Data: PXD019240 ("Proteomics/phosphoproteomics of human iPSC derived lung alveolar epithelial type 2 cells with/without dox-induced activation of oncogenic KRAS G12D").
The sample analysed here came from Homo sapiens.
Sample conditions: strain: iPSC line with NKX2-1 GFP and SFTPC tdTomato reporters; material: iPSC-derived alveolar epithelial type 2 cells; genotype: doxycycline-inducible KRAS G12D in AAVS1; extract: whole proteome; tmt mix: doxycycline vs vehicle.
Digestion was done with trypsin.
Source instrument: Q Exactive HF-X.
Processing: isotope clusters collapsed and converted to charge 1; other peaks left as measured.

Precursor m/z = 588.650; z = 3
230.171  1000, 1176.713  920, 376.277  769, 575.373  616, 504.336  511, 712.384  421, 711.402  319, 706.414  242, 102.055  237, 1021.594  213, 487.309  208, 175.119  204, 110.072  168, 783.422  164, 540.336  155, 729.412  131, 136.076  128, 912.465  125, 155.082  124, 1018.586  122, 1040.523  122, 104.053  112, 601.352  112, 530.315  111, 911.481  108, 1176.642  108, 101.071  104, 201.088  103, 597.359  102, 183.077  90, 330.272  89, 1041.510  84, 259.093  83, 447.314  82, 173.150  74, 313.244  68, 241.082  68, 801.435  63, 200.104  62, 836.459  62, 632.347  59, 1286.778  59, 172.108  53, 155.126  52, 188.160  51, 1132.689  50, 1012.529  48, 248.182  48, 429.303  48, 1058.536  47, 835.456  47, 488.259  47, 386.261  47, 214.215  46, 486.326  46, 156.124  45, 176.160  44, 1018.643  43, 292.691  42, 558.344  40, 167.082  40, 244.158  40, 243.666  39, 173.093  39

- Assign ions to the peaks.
  y1+ +K[TMT6plex] 376.277; y2+ +Q 504.336; y3+ +A 575.373; y4+ +M 706.414; y5+ +E 835.456; b2+ +QA 200.104; b5+ +K[TMT6plex]GD 729.412; b8+ +AEE 1058.536; y2-H2O+ 486.326; y2-NH3+ 487.309; y2-NH3++ 244.158; y3-NH3+ 558.344; b2-NH3+ 183.077; b3-NH3+ 540.336; b4-NH3+ 597.359; b5-H2O+ 711.402; b5-NH3+ 712.384; b6-NH3+ 783.422; b7-H2O+ 911.481; b7-NH3+ 912.465; b8-H2O+ 1040.523; b8-NH3+ 1041.510; a1+ 101.071; a2+ 172.108; int. AE-CO 173.093; int. AE 201.088; int. EE-H2O 241.082; int. EE 259.093; int. AK[TMT6plex] 429.303; int. K[TMT6plex]GD 530.315; int. AK[TMT6plex]GD 601.352; E immonium 102.055; M immonium 104.053; whole tag 230.171

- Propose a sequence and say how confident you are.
  QAK[TMT6plex]GDAEEMAQK[TMT6plex], 99%

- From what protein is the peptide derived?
  Band 4.1-like protein 2 (EPB41L2, O43491), residues 124 to 135.

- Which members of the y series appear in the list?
  y1, y2, y3, y4 and y5.

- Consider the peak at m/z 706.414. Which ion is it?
  The signal at m/z 706.414 corresponds to y4+, namely the last 4 residues (MAQK), charge 1+.

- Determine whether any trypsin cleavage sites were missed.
  The enzyme failed to cut after K3, giving a count of 1.